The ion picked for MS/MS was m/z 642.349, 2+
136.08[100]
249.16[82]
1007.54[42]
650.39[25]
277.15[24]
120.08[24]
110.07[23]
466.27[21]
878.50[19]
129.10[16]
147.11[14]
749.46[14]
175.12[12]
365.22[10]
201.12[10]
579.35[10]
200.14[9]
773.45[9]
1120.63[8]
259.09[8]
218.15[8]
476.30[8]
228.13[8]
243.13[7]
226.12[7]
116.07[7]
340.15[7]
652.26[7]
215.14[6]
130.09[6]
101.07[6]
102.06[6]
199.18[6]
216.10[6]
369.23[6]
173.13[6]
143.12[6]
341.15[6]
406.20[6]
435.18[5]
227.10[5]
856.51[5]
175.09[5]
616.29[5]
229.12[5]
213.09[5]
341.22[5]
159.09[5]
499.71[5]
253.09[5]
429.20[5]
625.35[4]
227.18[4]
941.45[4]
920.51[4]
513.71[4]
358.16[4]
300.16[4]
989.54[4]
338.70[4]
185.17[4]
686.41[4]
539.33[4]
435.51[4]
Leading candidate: YLEEVAITFAK (confidence 99%)
Modifications: none | Elemental formula: C61H94N12O18 | Theoretical neutral mass: 1282.6809 Da | Matched intensity: 70% | Protein's organism: Homo sapiens | Measured neutral mass: 1282.683 Da | Order not fixed by the main ion series: none
Fragment assignments:
  147.11 y1
  218.15 y2
  365.22 y3
  466.27 y4
  579.35 y5
  650.39 y6
  749.46 y7
  878.50 y8
  1007.54 y9
  1120.63 y10
  277.15 b2
  406.20 b3
  129.10 y1-H2O
  130.09 y1-NH3
  200.14 y2-H2O
  201.12 y2-NH3
  989.54 y9-H2O
  249.16 a2
  215.14 internal IT
  229.12 internal EV
  243.13 internal LE
  259.09 internal EE
  300.16 internal EVA
  340.15 internal EEV-H2O
  358.16 internal EEV
  429.20 internal EEVA
  102.06 E immonium
  120.08 F immonium
  136.08 Y immonium

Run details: Biological source: Homo sapiens. The sample: material: kidney tissue; method: LC-MS/MS, Q Exactive HF. Fragmentation = HCD.